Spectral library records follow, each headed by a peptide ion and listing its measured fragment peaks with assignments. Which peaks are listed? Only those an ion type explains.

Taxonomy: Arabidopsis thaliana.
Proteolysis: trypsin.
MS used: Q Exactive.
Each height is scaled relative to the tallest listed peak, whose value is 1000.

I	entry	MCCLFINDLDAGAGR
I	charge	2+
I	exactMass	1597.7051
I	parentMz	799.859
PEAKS
- 338.065 322 <b3>
- 431.238 258 <y5>
- 451.142 117 <b4>
- 467.177 88 <int(CCLF)>
- 546.266 126 <y6>
- 598.213 58 <b5>
- 659.354 223 <y7>
- 774.372 213 <y8>
- 888.413 1000 <y9>
- 1001.501 908 <y10>
- 1148.569 861 <y11>
Certainty: 99%